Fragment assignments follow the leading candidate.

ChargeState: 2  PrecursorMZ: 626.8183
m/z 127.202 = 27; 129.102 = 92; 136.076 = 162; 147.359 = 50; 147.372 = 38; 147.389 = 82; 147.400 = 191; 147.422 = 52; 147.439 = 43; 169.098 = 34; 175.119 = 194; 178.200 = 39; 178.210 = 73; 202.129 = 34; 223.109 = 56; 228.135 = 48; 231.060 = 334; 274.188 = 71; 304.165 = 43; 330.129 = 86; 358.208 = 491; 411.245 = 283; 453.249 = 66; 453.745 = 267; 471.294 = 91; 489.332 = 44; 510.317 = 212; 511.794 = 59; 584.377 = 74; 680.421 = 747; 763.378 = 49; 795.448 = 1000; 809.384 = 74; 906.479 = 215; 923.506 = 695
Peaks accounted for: y7 795.448, y6 680.421, y8 923.506, b2 231.060, y3 411.245, y8-NH3++ 453.745, y8-NH3 906.479, y4 510.317, y1 175.119, b3 330.129, y2 274.188, y8-H2O++ 453.249, y9++ 511.794, int. VQ 228.135
Interpretation: DDVQDGLVHVR (99%)
Modified residues: none
Chemical formula: C52H85N17O19
Theoretical neutral mass: 1251.6208 Da
Error: +1.0 ppm
Bonds covered: 8 of 10
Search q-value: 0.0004
Species: Spodoptera frugiperda
Cleavage: one end was not made by the enzyme
Residues whose order the peaks leave open: G6-L7

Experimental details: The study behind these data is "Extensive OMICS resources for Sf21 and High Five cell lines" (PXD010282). The study's record names Spodoptera frugiperda and Trichoplusia ni. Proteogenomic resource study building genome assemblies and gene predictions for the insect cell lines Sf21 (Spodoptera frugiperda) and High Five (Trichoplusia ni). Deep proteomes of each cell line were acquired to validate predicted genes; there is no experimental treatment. Experimental condition: strain: High Five; material: cells; extract: tryptic peptides, high pH reversed-phase prefractionated; method: MaxQuant Andromeda peak list, HCD FTMS. Digested with trypsin. Multiply charged fragments may be listed at their singly charged m/z, since the data were charge-deconvoluted.